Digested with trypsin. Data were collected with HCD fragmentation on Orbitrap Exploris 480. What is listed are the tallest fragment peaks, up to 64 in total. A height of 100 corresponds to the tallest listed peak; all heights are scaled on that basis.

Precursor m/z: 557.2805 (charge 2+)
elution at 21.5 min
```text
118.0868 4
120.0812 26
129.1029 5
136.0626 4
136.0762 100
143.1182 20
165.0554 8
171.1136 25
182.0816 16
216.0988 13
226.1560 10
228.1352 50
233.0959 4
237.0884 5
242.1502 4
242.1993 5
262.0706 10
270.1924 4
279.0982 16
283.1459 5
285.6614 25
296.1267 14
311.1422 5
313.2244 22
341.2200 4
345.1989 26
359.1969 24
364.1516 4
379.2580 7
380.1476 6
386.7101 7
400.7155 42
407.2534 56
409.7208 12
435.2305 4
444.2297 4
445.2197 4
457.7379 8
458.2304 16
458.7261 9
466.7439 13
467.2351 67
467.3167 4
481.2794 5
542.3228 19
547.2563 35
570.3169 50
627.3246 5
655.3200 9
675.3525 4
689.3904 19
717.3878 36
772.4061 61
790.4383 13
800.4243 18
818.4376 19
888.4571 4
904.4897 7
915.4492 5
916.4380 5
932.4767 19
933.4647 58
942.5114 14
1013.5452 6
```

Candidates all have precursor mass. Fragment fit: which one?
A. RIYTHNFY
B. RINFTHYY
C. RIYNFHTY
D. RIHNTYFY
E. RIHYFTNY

Answer: E, RIHYFTNY. Matched b and y ions per candidate: 4 for A, 4 for B, 4 for C, 5 for D and 12 for E.

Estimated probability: 99%
Assigned peaks:
120.0812,F immonium
136.0762,Y immonium
182.0816,y1
216.0988,internal TN
242.1993,a2
270.1924,b2
279.0982,y2-NH3
283.1459,internal YF-CO
285.6614,b4(2+)
296.1267,y2
311.1422,internal YF
359.1969,b5(2+)
379.2580,a3
380.1476,y3-NH3
400.7155,b6-H2O(2+)
407.2534,b3
409.7208,b6(2+)
457.7379,b7-H2O(2+)
458.2304,b7-NH3(2+)
466.7439,b7(2+)
542.3228,a4
570.3169,b4
689.3904,a5
717.3878,b5
790.4383,a6
800.4243,b6-H2O
818.4376,b6
915.4492,b7-NH3
932.4767,b7